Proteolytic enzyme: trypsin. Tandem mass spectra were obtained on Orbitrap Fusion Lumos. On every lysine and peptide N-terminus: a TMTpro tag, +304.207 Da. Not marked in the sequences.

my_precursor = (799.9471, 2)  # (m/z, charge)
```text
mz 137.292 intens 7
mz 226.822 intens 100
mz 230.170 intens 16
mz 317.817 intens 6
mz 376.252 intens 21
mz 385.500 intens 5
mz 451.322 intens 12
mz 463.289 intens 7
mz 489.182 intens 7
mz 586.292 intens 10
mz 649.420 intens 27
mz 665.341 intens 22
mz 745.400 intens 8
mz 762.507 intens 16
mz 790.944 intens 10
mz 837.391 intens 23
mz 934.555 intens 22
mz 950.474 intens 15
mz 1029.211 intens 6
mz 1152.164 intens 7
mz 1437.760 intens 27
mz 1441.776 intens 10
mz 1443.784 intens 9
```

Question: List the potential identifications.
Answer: ASSN(deam)GDLPTK
Estimated confidence: confident

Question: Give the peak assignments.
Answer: 376.252 [b1], 451.322 [y1], 463.289 [b2], 649.420 [y3], 665.341 [b4], 762.507 [y4], 790.944 [precursor-18^2], 837.391 [b6], 934.555 [y6], 950.474 [b7]

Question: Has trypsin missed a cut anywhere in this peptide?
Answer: None were missed.

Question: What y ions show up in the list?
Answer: y1, y3, y4 and y6.

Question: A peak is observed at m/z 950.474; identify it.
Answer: For m/z 950.474, the assignment is b7: the first 7 residues (ASSNGDL), charge 1+.

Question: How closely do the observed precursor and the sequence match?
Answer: That is an error of -0.7 ppm, since the calculated m/z is 799.9477.